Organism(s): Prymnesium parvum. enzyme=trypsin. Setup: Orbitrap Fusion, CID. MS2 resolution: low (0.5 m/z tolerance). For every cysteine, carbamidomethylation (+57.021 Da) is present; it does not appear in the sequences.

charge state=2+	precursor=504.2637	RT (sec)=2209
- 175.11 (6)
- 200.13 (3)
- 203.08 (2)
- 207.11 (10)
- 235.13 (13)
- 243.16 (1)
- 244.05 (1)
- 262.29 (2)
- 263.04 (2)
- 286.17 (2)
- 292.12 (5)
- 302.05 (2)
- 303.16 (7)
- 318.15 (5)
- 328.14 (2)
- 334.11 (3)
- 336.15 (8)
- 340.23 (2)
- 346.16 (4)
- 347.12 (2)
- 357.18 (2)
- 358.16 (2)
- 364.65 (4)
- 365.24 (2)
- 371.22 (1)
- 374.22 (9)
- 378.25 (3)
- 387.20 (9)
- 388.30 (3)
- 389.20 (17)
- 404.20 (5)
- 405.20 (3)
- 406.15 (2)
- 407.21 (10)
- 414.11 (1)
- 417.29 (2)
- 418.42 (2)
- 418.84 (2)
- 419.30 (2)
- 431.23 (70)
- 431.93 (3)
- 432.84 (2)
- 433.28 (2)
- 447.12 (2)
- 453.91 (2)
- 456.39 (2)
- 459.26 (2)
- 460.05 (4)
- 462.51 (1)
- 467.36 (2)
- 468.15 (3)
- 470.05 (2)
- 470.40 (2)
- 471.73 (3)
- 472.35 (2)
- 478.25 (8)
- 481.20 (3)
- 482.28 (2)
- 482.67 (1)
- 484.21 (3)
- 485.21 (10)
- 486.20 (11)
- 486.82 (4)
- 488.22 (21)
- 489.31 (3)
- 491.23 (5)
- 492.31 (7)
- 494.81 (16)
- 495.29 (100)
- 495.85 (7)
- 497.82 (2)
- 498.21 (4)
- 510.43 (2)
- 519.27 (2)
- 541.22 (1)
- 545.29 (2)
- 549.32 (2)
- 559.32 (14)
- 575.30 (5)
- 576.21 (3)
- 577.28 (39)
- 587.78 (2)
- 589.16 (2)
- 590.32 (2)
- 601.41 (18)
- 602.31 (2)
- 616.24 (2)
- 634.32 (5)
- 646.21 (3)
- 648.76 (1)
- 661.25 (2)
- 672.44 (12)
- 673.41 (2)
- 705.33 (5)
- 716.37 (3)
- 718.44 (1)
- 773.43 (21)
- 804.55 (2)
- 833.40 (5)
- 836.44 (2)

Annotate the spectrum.
175.11 [y1+], 303.16 [y2+], 374.22 [y3+], 431.23 [y4+], 601.41 [y6+], 672.44 [y7+], 773.43 [y8+], 387.20 [y8++], 235.13 [b2+], 336.15 [b3+], 407.21 [b4+], 577.28 [b6+], 634.32 [b7+], 705.33 [b8+], 833.40 [b9+], 286.17 [y2-NH3+], 485.21 [y5-NH3+], 318.15 [b3-H2O+], 389.20 [b4-H2O+], 488.22 [b5-H2O+], 559.32 [b6-H2O+], 616.24 [b7-H2O+], 207.11 [a2+], 478.25 [a5+], 495.29 [p-H2O++], 489.31 [b5-H2O+ M+1], 602.31 [y6+ M+1], 673.41 [y7+ M+1]

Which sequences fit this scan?
SFTAVAGAQR, 0.99

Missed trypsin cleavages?
No missed sites.

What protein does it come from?
Heterokaryon incompatibility domain-containing protein (AB1Y20_018942, A0AB34JPV5), residues 762 to 771.